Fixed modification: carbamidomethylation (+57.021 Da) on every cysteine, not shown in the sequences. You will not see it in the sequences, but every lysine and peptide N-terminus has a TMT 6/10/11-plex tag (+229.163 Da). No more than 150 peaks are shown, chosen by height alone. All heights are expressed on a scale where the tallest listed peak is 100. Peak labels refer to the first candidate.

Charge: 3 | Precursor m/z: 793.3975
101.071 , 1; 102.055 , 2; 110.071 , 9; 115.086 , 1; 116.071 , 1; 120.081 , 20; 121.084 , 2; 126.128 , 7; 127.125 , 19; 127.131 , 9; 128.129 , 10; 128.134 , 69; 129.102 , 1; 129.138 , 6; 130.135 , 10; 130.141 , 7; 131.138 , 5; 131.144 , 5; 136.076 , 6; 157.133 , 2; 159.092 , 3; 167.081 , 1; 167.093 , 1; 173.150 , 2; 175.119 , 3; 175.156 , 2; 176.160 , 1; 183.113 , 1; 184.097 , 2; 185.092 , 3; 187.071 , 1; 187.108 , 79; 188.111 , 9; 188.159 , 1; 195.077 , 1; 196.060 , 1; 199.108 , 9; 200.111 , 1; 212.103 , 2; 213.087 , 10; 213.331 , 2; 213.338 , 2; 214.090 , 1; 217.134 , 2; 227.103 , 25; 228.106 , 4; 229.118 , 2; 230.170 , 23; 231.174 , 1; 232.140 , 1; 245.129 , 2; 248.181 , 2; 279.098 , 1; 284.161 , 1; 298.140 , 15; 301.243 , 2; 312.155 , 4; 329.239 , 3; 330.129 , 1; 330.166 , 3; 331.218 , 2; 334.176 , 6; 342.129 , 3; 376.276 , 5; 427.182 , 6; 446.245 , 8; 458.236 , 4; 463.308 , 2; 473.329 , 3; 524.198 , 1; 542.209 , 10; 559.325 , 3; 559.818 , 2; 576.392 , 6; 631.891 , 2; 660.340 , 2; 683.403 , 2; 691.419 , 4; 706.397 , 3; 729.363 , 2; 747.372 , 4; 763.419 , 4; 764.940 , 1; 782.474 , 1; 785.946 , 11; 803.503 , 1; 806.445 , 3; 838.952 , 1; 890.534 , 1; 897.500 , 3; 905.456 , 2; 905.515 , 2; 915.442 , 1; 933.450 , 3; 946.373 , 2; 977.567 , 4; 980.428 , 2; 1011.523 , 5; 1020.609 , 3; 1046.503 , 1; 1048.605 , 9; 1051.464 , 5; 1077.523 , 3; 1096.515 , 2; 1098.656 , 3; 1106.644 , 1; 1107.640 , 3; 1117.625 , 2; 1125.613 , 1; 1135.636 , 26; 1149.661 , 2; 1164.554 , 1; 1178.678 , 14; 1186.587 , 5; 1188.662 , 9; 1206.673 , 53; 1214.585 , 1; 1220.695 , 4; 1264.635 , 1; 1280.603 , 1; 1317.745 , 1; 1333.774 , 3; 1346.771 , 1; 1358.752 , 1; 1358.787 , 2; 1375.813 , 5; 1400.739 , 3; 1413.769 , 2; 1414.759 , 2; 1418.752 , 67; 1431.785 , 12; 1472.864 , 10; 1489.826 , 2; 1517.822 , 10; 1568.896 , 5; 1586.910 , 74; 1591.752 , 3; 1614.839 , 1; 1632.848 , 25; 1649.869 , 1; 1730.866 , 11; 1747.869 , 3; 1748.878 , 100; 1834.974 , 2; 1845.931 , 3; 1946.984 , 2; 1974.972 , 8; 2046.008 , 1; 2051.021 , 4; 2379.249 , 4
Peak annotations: 187.108 is y2; 334.176 is y3; 331.218 is b1; 446.245 is b2; 803.503 is b3; 890.534 is b4; 977.567 is b5; 1048.605 is b6; 1135.636 is b7; 1206.673 is b8; 1418.752 is b10; 1517.822 is b11; 1632.848 is b12; 1747.869 is b13; 1117.625 is b7-H2O; 1188.662 is b8-H2O; 1400.739 is b10-H2O; 1614.839 is b12-H2O; 1020.609 is a6; 1107.640 is a7; 1178.678 is a8; 1489.826 is a11; 298.140 is internal-PEA; 312.155 is internal-PDV; 330.129 is internal-DVD; 342.129 is internal-DPE; 427.182 is internal-PDVD; 542.209 is internal-PDVDD; 102.055 is Imm-E; 120.081 is Imm-F; 230.170 is intact tag; 126.128 is tag reporter; 127.125 is tag reporter; 127.131 is tag reporter; 128.129 is tag reporter; 128.134 is tag reporter; 129.138 is tag reporter; 130.135 is tag reporter; 130.141 is tag reporter; 131.138 is tag reporter; 131.144 is tag reporter; 121.084 is Imm-F 13C; 188.111 is y2 13C; 231.174 is intact tag 13C
ID: TDKSSASAPDVDDPEAFPA
ID confidence: high
Competing matches: none
Mods: only the fixed ones; Molecular formula: C97[13C]8H162N22[15N]2O38; Precursor mass error: +0.7 ppm; Matched intensity: 54%; Bonds covered: 14 of 18; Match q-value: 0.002; Protein: SERPINE1 mRNA-binding protein 1 (SERBP1, Q8NC51); Location: 388-406; Protein's organism: Homo sapiens; Cleavage: one end was not made by the enzyme; Residues whose order the peaks leave open: P9-D10, P14-A16, P18-A19

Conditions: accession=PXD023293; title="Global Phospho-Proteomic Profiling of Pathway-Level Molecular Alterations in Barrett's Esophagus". The sample comes from Homo sapiens. Enzyme used for proteolysis: trypsin. Instrument for these spectra: Q Exactive HF-X. Fragment m/z values are singly charged equivalents where a charge could be assigned, and as recorded otherwise.